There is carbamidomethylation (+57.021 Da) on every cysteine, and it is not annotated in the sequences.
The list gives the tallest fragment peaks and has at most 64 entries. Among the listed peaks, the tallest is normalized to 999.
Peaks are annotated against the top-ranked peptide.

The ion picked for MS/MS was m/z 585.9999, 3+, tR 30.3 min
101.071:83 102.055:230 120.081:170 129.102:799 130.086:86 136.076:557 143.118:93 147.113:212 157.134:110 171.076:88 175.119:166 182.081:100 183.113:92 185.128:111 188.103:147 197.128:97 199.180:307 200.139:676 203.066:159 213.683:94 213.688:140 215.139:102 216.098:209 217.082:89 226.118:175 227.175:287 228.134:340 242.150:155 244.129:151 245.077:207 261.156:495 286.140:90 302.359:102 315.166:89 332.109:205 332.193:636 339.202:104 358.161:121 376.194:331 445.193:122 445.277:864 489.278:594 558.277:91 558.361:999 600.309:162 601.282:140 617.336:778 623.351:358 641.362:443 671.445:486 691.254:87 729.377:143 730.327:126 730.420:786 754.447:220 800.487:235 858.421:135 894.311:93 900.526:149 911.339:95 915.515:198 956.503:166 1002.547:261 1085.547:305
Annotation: {"y5": 558.361, "y4": 445.277, "y1-H2O": 129.102, "a2": 200.139, "y3": 332.193, "y2": 261.156, "y6": 671.445, "b6": 641.362, "b6-H2O": 623.351, "b2": 228.134, "internal II-CO": 199.180, "b10": 1085.547, "internal II": 227.175, "y9": 1002.547, "y7": 800.487, "imm(E)": 102.055, "b7": 754.447, "y1": 147.113, "internal DE": 245.077, "internal SDE": 332.109, "y8": 915.515, "b9": 956.503, "internal SD": 203.066, "y2-NH3": 244.129, "internal PSTLSD": 601.282, "internal LSDE": 445.193, "internal DEI": 358.161, "internal LA": 185.128, "internal LA-CO": 157.134, "b3-NH3": 339.202, "internal TL": 215.139, "internal TL-H2O": 197.128, "internal PST": 286.140, "y3-NH3": 315.166, "internal DE-CO": 217.082, "y1-NH3": 130.086}
Plausible peptides:
1. NLKPSTLSDEIILANK: 99%
PTMs: none
Elemental formula: C77H134N20O26
Calculated mass: 1754.9778 Da
Bond coverage: 11 of 15
Order taken from the database: N1-L2, K3-T6

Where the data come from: Organism: Legionella pneumophila. Protease: trypsin. Fragmentation was carried out by HCD, with Q Exactive as the instrument.